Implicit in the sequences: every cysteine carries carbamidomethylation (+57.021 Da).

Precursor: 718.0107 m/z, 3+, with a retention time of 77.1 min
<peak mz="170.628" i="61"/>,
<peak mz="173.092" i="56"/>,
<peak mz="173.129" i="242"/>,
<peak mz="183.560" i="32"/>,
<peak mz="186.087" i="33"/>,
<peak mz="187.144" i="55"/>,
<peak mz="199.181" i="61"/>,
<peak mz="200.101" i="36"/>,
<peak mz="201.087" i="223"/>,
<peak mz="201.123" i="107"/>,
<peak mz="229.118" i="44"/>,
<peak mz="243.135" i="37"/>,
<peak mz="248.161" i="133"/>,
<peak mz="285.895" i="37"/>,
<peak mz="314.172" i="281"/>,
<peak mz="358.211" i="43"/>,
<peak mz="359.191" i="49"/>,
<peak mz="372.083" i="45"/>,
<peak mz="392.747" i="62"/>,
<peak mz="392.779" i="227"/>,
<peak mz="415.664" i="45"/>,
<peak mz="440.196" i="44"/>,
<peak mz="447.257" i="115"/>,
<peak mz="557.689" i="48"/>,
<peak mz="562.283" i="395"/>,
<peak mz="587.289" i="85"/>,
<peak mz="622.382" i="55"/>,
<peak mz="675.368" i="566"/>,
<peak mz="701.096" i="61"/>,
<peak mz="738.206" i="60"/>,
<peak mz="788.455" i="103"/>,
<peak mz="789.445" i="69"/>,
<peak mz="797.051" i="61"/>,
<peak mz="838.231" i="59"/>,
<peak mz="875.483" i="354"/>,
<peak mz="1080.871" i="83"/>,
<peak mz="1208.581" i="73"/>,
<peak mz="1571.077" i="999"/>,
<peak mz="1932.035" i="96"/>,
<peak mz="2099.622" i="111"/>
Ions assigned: y2 at 248.161; y4 at 447.257; y5 at 562.283; y6 at 675.368; y7 at 788.455; y8 at 875.483; b2 at 201.087; b3 at 314.172; b5 at 587.289; y3-18 at 358.211; y3-17 at 359.191; a2 at 173.092; internal LS-28 at 173.129; internal AQ at 200.101; internal LS at 201.123; internal DL at 229.118; internal EL at 243.135
Proposed sequence: AELLCSMEDDLSLLDAQTK, 0.99
Mods: only the fixed ones
Calculated mass: 2151.0075 Da
Precursor mass error: +1.3 ppm
Bond coverage: 9 of 18
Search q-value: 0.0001

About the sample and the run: Sample: Schistosoma mansoni. Protein cleavage by trypsin.